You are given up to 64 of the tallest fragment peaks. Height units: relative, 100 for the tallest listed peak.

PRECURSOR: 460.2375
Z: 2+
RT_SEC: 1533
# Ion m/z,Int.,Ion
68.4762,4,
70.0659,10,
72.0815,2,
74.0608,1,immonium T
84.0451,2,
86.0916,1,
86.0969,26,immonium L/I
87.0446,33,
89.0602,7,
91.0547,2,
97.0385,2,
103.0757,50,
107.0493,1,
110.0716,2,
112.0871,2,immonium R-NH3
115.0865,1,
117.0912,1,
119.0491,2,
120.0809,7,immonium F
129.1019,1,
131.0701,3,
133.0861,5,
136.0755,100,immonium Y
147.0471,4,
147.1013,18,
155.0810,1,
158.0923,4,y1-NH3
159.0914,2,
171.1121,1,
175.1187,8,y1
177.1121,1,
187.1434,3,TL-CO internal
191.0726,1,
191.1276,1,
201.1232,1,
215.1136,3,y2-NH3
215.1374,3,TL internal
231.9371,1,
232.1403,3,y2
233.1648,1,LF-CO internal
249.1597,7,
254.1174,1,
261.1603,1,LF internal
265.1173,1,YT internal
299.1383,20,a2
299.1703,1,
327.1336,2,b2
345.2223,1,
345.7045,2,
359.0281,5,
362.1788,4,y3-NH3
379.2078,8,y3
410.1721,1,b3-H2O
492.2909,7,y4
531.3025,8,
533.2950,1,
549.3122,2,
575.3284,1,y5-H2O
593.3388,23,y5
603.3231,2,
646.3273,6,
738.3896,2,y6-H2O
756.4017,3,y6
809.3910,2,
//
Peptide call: YYTLFGR (almost certain, 99%)
Formula: C45H62N10O11
Bonds covered: 6 of 6
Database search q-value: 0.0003
Protein match: Bifunctional glutamate/proline--tRNA ligase (EPRS1, P07814)
Location: 1504-1510
Neutral mass: 918.460 Da

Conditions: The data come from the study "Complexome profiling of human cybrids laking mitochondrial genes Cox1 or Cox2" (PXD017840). Organism: Homo sapiens. Sample details: run type: fraction series; strain: 143B osteosarcoma-derived cybrid; genotype: lacking mitochondrial MT-CO2 (Cox2); extract: blue-native gel slice, in-gel tryptic digest; fraction: 37. Digestion enzyme: trypsin. Note that the data were acquired on Q Exactive with HCD fragmentation.